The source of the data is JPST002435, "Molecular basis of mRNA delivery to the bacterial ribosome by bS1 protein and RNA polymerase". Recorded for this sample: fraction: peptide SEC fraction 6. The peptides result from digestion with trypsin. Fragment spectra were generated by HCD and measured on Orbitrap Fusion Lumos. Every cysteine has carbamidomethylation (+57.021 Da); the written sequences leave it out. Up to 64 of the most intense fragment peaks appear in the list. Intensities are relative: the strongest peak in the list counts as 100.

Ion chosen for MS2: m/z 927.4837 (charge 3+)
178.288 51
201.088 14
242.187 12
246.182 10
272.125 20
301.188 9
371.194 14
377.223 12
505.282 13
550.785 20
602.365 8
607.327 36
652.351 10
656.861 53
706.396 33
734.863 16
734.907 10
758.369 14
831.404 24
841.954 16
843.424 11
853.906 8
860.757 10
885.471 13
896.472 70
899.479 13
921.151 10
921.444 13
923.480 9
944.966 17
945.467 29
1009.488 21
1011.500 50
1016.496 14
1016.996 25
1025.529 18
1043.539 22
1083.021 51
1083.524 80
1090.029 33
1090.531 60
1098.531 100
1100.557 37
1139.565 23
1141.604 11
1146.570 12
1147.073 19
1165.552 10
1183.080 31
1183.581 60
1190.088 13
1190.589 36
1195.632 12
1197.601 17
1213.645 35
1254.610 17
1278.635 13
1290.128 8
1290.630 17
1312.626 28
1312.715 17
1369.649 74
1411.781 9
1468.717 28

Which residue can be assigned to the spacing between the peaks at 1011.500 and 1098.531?
The gap equals 87.031 and corresponds to serine (S), which has a residue mass of 87.032.

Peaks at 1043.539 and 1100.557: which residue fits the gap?
The step is 57.018; glycine (G) has residue mass 57.021 and matches it.

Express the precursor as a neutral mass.
From (m/z − 1.00728) × 3 we get 2779.429 Da.

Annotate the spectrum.
y2 246.182
int. VGD 272.125
int. VVGD 371.194
y3 377.223
y5 505.282
y6 652.351
y14++ 734.863
b8 843.424
y8 896.472
y9 1011.500
b10-H2O 1025.529
b10 1043.539
y10 1098.531
b11 1100.557
y23-NH3++ 1190.589
b12-H2O 1195.632
y11 1197.601
b12 1213.645
y12 1312.626
b13 1312.715
y13 1369.649
b14 1411.781
y14 1468.717

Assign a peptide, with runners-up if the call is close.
{"ALAQQTTETVGLVVGDVSDPFFGAMVK": "high, 99%"}

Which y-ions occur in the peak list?
y2, y3, y5, y6, y8, y9, y10, y11, y12, y13 and y14.

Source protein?
HTH-type transcriptional regulator GalR (galR, P03024), residues 53 to 79.